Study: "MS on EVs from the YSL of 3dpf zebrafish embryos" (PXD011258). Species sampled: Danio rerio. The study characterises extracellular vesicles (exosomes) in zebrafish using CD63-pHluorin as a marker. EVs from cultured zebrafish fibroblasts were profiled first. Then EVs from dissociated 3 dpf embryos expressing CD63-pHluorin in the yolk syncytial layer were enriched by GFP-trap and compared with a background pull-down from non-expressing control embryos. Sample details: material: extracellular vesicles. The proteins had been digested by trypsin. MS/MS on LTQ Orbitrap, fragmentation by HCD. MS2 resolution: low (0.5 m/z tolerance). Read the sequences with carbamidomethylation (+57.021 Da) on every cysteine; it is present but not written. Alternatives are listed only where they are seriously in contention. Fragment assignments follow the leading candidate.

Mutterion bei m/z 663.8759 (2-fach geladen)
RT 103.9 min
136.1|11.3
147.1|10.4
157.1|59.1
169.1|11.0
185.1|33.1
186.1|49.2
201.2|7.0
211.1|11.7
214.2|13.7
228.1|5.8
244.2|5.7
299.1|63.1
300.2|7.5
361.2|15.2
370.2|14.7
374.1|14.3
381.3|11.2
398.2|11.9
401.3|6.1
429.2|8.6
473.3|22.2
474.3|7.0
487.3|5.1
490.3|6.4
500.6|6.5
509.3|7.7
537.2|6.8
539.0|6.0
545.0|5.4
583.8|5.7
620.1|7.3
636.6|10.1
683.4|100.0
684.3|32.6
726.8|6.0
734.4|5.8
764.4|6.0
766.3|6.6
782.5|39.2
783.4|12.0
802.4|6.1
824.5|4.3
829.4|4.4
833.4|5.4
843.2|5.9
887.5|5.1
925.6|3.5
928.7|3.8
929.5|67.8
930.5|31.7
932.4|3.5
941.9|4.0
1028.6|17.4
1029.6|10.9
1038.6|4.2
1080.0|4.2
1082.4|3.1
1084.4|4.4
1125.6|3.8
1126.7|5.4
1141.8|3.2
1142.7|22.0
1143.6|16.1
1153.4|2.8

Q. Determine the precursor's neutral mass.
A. 1325.737 Da, the result of (m/z minus 1.00728) times 2.

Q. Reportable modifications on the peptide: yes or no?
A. None to report.

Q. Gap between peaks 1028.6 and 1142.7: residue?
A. Gap 114.1: asparagine (N), residue mass 114.0.

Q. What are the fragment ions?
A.
147.1 → y1 +K
473.3 → y3 +YY
683.4 → y5 +PI
782.5 → y6 +V
929.5 → y7 +F
1028.6 → y8 +V
1142.7 → y9 +N
185.1 → b2 +AI
299.1 → b3 +N
398.2 → b4 +V
764.4 → y6-H2O
1125.6 → y9-NH3
381.3 → b4-NH3
157.1 → a2
370.2 → a4
136.1 → imm Y
474.3 → y3 iso1
684.3 → y5 iso1
783.4 → y6 iso1
930.5 → y7 iso1
1029.6 → y8 iso1
1143.6 → y9 iso1

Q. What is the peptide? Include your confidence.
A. AINVFVPIYYK (prob. 99%)

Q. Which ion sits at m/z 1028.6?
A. Ion: y8. m/z: 1028.6. Corresponds to the last 8 residues (VFVPIYYK), charge 1+.